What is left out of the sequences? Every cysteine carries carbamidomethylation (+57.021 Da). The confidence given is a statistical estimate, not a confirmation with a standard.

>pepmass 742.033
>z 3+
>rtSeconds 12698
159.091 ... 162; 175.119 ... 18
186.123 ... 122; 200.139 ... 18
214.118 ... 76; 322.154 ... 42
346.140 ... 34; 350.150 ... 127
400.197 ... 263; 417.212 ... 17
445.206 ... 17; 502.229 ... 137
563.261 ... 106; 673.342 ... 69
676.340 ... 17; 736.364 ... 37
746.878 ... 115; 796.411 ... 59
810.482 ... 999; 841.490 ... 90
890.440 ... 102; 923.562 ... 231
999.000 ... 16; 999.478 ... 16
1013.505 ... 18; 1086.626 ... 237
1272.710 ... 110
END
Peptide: [-17.0265]-QYAVGMVFFNQDPVKAEAAR
Match confidence: 90%
PTMs: cyclisation to pyroglutamate on the N-terminus
Calculated mass: 2223.0783 Da
Matched intensity: 21%
Cleavages seen: 8 of 19
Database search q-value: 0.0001
From protein: Glutamate synthase [NADPH] large chain (gltB, Q88CV4)
Location: 84-103
Taxon: Pseudomonas putida
Observed mass: 2223.077 Da
Order not shown by the fragments: Q1-A3, F9-D12, P13-A19
Fragment annotation: b5 = 502.229; y13++ = 746.878; y16++ = 890.440; y8 = 841.490; y12++ = 673.342; y14++ = 796.411; parent-NH3+++ = 736.364; b3 = 346.140; y1 = 175.119; a4 = 417.212; b4 = 445.206

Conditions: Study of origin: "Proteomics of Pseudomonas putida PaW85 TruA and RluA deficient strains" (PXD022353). The material is from Pseudomonas putida KT2440. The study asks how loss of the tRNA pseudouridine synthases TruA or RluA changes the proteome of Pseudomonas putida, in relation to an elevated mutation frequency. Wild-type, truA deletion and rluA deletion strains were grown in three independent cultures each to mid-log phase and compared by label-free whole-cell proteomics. Sample details: strain: PaW85 (KT2440 isogenic); material: whole cells; genotype: rluA deletion; medium: M9 glucose + casamino acids; time: mid-log phase. Proteolytic enzyme: trypsin. Data acquired on LTQ Orbitrap XL.